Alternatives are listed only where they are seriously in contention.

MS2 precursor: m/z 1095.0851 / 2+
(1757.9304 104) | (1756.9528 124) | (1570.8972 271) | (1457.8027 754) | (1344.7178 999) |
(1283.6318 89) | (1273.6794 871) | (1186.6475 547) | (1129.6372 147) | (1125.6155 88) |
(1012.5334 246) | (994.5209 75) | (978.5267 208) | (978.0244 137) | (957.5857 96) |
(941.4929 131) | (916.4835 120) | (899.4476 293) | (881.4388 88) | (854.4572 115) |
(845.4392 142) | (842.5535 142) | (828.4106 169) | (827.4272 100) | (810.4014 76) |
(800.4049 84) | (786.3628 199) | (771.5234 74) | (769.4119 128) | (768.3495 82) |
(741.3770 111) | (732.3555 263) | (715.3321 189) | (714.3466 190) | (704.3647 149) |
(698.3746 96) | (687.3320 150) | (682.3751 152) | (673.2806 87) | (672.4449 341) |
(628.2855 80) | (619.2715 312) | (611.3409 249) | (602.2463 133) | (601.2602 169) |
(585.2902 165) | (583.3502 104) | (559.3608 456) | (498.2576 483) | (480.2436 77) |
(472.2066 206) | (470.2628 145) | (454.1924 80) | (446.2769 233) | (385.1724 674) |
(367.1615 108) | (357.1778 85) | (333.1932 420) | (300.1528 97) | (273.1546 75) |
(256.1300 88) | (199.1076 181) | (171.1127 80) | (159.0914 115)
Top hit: FSPTGEILASGGDDAVILLWK (secure, 99%)
Molecular formula: C101H157N23O31 | Calculated monoisotopic mass: 2188.1416 Da | Precursor mass error: +6.4 ppm | Matched intensity: 71% | Bond coverage: 15 of 20 | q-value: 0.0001 | From protein: Chromatin assembly factor 1 subunit B (CHAF1B, Q13112) | Position in protein: 74-94 | Species: Homo sapiens | Measured neutral mass: 2188.156 Da
Ion assignments:
| m/z | ion |
|---|---|
| 159.09 | imm(W) |
| 171.11 | AV internal |
| 199.11 | PT internal |
| 256.13 | PTG internal |
| 333.19 | y2 |
| 385.17 | PTGE internal |
| 446.28 | y3 |
| 498.26 | PTGEI internal |
| 559.36 | y4 |
| 601.26 | b6-H2O |
| 611.34 | PTGEIL internal |
| 619.27 | b6 |
| 672.44 | y5 |
| 704.36 | a7 |
| 714.35 | b7-H2O |
| 732.36 | b7 |
| 771.52 | y6 |
| 827.43 | b8-H2O |
| 842.55 | y7 |
| 845.44 | b8 |
| 916.48 | b9 |
| 957.59 | y8 |
| 978.02 | y19^2 |
| 978.53 | y19^2+i |
| 1012.53 | y20-H2O^2 |
| 1129.64 | y10 |
| 1186.65 | y11 |
| 1273.68 | y12 |
| 1344.72 | y13 |
| 1457.80 | y14 |
| 1570.90 | y15 |
| 1756.95 | y17 |

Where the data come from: The biological source of the sample is Homo sapiens. Sample conditions: material: anti-Flag immunoprecipitate from whole-cell lysate; extract: Flag affinity pull-down, SDS-PAGE gel bands. The protease used was trypsin. Data were collected with HCD fragmentation on Q Exactive HF.